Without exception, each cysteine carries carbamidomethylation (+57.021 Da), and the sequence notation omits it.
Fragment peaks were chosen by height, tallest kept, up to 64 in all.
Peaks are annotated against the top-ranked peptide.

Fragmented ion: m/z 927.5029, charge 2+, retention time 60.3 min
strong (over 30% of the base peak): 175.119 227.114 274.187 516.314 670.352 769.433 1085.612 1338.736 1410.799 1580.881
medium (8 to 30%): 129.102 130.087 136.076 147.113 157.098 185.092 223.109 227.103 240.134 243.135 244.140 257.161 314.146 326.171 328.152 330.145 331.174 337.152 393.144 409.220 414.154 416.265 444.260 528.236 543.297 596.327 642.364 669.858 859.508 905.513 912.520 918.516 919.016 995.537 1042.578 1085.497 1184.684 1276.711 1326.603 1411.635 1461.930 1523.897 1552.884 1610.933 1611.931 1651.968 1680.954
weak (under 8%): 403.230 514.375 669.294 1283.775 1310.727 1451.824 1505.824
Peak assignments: {"y1": 175.119, "y2": 274.187, "y3": 403.230, "y4": 516.314, "y9²⁺": 543.297, "b2": 244.140, "b3": 331.174, "b4": 444.260, "b6": 670.352, "b12²⁺": 669.858, "y2-NH3": 257.161, "y13-H2O": 1505.824, "b2-NH3": 227.114, "b3-NH3": 314.146, "b11-H2O²⁺": 596.327, "a4": 416.265, "internal-PEV": 326.171, "internal-PET": 328.152}
Peptide: SRSLPEVPETIELEVR
Match probability: 99%
PTMs: none; Chemical formula: C80H136N22O28; Monoisotopic mass: 1852.9894 Da; Explained intensity: 37%; Backbone bonds with an ion: 9 of 15; Source protein: Basement membrane-specific heparan sulfate proteoglycan core protein (HSPG2, P98160); Residues: 4220-4235; Organism: Homo sapiens; Precursor neutral mass: 1852.991 Da; Stretches of unproven order: S1-R2, P5-E6, P8-E12

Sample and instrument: The sample was obtained from Homo sapiens. Sample conditions: clinical group: histologically normal; time: fetal; material: gut; extract: basic reversed-phase peptide fractionation; method: basic reversed-phase fractionation, LTQ Orbitrap Elite; fraction: 04. Which fragmentation method? HCD.